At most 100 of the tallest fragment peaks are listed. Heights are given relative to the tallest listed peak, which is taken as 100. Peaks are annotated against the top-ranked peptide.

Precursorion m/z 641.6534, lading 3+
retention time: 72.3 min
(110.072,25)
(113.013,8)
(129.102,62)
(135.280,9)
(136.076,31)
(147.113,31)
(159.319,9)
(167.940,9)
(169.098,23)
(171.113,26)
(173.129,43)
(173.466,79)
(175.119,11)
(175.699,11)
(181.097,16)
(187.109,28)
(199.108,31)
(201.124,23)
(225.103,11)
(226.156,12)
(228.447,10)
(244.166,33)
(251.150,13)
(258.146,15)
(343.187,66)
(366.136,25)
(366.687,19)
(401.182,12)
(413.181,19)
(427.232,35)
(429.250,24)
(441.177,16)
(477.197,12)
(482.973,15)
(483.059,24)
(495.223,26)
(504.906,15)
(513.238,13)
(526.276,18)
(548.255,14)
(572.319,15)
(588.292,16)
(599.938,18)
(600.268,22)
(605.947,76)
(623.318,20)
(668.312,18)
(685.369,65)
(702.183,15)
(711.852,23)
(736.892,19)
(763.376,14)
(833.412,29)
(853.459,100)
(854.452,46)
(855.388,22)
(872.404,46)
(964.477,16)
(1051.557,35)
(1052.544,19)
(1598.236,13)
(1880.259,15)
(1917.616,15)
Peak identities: 175.119 = y1, 685.369 = y6, 343.187 = y6^2, 853.459 = y8, 427.232 = y8^2, 1051.557 = y10, 526.276 = y10^2, 401.182 = b7^2, 872.404 = b8, 855.388 = b8-NH3
Leading candidate: SDK(+58.01)SPDLAPTPAPQSTPR
Confidence: 35%
Alternative assignments: -
Observed mass: 1921.938 Da

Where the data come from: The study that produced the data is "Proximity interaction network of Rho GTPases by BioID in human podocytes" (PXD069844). The sample material stems from Homo sapiens. Recorded for this sample: material: immortalized podocytes, streptavidin pulldown; treatment: BioID bait Rac1; genotype: wild type. The proteins were cleaved with trypsin. Instrument for these spectra: Orbitrap Fusion.